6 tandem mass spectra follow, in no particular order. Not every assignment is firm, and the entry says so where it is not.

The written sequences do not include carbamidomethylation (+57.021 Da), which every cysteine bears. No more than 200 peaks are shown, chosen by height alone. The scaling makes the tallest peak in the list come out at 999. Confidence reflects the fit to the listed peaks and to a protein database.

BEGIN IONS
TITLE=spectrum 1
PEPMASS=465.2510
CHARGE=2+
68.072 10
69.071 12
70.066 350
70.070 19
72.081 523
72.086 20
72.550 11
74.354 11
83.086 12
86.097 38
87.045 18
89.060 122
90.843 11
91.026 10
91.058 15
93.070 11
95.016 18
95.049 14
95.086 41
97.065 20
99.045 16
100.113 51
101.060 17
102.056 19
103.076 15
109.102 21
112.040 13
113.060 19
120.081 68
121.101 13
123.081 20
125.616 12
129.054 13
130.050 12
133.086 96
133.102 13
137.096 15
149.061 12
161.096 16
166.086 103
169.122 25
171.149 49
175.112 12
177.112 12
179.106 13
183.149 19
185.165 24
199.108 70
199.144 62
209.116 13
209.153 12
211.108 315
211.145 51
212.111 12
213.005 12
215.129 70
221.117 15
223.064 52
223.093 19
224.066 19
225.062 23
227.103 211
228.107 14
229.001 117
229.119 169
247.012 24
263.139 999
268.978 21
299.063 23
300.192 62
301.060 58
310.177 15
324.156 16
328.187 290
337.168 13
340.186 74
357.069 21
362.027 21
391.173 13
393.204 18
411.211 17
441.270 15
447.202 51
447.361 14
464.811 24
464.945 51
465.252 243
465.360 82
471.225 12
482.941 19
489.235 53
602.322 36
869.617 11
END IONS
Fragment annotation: no assignments
Proposed sequence: no reliable match

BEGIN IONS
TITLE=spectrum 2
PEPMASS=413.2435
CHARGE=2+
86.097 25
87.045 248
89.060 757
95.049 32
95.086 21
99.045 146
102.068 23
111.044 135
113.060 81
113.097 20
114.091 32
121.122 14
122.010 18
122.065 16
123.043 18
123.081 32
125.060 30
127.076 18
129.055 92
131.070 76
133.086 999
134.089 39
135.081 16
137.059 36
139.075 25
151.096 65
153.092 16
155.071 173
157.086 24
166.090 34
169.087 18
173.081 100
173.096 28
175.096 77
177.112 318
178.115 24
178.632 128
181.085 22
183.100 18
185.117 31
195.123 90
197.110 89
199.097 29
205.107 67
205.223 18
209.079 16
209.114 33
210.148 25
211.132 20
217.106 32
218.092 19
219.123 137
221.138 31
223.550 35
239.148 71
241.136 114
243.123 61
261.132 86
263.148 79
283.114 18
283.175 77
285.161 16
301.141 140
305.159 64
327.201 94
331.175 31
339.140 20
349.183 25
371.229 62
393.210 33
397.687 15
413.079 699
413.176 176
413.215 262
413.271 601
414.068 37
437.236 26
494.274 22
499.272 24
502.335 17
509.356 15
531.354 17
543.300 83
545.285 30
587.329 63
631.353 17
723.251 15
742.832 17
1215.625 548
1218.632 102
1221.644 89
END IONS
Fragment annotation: no assignments
Proposed sequence: unidentified

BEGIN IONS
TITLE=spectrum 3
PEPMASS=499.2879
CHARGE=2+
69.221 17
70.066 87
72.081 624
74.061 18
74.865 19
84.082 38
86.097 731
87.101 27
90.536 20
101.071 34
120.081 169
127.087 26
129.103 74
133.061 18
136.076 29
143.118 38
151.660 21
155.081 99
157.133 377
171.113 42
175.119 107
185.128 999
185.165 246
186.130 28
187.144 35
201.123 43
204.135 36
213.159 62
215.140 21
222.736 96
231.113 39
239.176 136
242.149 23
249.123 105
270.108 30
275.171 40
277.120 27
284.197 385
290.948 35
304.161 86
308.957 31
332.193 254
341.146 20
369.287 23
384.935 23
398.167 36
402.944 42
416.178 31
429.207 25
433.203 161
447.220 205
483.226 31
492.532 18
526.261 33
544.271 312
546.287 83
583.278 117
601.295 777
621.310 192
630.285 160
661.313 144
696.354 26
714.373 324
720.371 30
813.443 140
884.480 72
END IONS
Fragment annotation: no assignments
Proposed sequence: not identified

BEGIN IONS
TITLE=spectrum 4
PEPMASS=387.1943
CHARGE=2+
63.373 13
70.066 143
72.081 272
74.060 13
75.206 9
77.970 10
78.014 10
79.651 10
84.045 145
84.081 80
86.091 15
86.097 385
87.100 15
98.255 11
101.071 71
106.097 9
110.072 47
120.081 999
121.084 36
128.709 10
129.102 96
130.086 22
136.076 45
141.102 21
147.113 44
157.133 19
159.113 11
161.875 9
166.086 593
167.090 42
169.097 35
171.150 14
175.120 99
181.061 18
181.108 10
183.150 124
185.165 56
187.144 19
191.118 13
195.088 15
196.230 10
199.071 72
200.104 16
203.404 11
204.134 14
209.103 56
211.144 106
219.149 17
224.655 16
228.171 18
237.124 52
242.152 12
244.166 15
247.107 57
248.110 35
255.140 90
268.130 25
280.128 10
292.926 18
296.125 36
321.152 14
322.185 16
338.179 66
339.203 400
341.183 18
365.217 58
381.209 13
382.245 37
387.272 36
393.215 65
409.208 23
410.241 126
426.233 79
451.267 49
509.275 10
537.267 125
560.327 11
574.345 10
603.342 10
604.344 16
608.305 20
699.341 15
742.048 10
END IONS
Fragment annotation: no assignments
Proposed sequence: unknown

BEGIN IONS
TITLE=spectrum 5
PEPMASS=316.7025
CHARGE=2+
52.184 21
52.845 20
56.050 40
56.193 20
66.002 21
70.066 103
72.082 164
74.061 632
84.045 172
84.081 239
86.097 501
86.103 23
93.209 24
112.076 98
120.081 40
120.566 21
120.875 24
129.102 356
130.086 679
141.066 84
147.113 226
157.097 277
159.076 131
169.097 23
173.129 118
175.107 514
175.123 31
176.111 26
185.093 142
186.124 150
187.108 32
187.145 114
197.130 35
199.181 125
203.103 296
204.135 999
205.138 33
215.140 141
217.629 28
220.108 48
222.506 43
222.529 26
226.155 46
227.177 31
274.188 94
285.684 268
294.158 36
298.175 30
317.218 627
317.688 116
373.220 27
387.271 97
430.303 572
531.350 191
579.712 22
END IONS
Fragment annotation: no assignments
Proposed sequence: not identified

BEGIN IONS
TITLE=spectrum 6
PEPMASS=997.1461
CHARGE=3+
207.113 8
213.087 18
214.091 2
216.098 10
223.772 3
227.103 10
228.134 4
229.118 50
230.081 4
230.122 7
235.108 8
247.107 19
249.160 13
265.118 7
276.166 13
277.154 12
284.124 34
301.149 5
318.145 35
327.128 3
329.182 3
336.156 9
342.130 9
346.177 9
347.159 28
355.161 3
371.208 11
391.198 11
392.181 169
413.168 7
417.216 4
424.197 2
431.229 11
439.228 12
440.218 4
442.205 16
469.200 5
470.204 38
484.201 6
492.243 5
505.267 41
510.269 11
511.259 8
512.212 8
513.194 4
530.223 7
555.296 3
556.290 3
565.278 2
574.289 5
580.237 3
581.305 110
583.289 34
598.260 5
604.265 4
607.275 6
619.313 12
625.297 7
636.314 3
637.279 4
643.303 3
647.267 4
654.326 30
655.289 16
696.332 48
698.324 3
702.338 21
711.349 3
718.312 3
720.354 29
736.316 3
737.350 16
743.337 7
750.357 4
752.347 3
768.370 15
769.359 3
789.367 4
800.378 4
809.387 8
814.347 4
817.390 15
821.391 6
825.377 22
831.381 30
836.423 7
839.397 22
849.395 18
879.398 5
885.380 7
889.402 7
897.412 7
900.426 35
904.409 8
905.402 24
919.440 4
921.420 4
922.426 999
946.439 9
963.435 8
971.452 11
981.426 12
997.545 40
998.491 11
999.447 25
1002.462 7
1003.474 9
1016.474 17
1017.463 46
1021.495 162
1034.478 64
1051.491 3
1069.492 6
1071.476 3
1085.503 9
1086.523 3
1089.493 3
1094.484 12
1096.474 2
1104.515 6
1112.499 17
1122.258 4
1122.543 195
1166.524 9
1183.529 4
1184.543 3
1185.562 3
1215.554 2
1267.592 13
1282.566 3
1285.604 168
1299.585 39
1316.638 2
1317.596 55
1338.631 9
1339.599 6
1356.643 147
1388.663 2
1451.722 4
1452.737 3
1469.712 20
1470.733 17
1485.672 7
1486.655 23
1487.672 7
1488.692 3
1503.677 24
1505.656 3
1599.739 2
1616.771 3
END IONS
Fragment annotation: no assignments
Proposed sequence: unidentified

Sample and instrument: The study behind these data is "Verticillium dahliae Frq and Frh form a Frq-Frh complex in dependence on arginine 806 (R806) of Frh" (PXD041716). Taxonomy: Verticillium dahliae JR2. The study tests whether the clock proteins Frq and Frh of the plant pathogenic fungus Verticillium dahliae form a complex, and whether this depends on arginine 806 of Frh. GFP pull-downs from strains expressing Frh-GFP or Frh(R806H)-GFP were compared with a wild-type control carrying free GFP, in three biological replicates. Enzyme: trypsin. Measured on Q Exactive HF. Fragment peaks have been charge-reduced to 1+ wherever their charge could be determined.